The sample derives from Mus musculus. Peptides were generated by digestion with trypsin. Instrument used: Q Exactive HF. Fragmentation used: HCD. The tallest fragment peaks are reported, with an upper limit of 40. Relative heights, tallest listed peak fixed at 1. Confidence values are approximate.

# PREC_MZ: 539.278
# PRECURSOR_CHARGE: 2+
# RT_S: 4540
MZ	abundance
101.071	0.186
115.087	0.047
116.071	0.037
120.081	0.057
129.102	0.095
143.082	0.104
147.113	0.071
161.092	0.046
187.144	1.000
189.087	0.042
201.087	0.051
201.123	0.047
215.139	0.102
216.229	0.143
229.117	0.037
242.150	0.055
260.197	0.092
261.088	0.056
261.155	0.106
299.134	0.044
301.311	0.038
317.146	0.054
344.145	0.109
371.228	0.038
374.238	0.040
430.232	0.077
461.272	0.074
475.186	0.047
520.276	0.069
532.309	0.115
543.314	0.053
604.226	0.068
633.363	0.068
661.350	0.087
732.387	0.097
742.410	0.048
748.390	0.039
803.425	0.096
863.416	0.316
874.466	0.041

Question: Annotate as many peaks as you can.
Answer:
147.11	y1+ +K
260.20	y2+ +L
520.28	y4+ +ME
633.36	y5+ +I
748.39	y6+ +D
863.42	y7+ +D
215.14	b2+ +TI
129.10	y1-H2O+
371.23	y3-H2O+
187.14	a2+
201.12	int(ID-CO)
229.12	int(ID)
261.09	int(ME)
344.15	int(IDD)
475.19	int(DDIM)

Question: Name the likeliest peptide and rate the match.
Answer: TIDDIMELK
Confidence: 99%
Other possibilities: none
Apparently also in the isolation window: STQLLQAAAAEASLNK, charge 3, m/z 539.29; its peaks: b2+ 189.09, y2+ 261.16, b3+ 317.15, y3+ 374.24, b4+ 430.23, y4+ 461.27, y5+ 532.31, b5+ 543.31, y6+ 661.35, y7+ 732.39, b7+ 742.41, y8+ 803.43, y9+ 874.47